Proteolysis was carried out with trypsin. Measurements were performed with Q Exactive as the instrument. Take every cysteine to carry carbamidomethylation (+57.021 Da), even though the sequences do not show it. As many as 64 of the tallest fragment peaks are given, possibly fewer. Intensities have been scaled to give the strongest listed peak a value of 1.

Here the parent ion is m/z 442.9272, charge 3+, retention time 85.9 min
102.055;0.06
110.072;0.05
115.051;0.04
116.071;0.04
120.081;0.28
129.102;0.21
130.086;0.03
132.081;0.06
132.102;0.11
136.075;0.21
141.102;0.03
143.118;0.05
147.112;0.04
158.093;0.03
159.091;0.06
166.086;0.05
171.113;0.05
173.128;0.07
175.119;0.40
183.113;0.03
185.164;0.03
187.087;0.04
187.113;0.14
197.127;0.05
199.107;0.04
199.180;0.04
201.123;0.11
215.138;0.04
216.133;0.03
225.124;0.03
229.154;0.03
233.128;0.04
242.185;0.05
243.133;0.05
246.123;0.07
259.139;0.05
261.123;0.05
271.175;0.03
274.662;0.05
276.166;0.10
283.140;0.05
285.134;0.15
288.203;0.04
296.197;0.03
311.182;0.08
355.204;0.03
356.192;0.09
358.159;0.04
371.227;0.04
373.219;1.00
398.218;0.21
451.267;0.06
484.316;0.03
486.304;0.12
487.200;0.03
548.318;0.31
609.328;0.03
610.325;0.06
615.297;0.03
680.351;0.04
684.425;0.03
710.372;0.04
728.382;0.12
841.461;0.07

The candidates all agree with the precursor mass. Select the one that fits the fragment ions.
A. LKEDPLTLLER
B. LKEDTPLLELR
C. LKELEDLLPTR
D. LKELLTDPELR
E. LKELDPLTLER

C
Count of matched b and y ions: 3 for A, 4 for B, 10 for C, 5 for D and 4 for E.

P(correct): 98%
Annotated peaks: 102.055 imm(E), 158.093 y1-NH3, 171.113 PT-CO internal, 175.119 y1, 187.113 y3++, 199.107 PT internal, 215.138 EL-CO internal, 225.124 EL-H2O internal, 242.185 b2, 243.133 EL internal, 259.139 y2-NH3, 276.166 y2, 355.204 y3-H2O, 356.192 y3-NH3, 358.159 LED internal, 371.227 b3, 373.219 y3, 484.316 b4, 486.304 y4, 487.200 ELED internal, 710.372 b6-H2O, 728.382 b6, 841.461 b7